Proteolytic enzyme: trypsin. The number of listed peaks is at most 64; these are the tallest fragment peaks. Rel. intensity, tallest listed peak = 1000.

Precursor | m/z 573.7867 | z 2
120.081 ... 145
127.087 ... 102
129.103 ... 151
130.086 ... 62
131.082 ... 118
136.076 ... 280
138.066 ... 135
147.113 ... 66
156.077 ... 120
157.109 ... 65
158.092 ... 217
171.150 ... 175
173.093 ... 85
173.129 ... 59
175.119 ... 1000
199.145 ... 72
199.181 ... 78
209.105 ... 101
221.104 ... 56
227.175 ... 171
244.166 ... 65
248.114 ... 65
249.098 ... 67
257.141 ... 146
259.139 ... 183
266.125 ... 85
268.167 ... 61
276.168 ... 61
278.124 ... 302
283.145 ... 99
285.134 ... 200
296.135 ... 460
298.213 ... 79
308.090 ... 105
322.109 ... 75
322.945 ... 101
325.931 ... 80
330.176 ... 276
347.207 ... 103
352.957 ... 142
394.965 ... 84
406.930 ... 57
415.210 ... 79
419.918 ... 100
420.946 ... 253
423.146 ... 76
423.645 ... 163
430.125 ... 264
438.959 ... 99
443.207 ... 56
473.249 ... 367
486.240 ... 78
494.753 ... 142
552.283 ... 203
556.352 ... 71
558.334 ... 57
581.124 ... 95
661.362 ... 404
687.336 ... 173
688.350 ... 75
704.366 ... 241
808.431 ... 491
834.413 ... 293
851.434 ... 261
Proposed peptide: SAHFGK(+43.01)ETAR - 0.85
Share of listed intensity explained: 39%
Backbone bonds with an ion: 5 of 9
Source protein: PiggyBac transposable element-derived protein domain-containing protein (PTSG_12583, F2UIN8)
Position in protein: 260-269
Species: Salpingoeca rosetta
Precursor neutral mass: 1145.559 Da
Identified fragments: 175.119 [y1+ +R], 347.207 [y3+ +TA], 704.366 [y6+ +GK(+43.01)E], 851.434 [y7+ +F], 494.753 [y8++ +H], 296.135 [b3+ +SAH], 443.207 [b4+ +F], 157.109 [y1-H2O+], 158.092 [y1-NH3+], 330.176 [y3-NH3+], 687.336 [y6-NH3+], 834.413 [y7-NH3+], 486.240 [y8-NH3++], 278.124 [b3-H2O+], 131.082 [a2+], 415.210 [a4+], 120.081 [imm. F]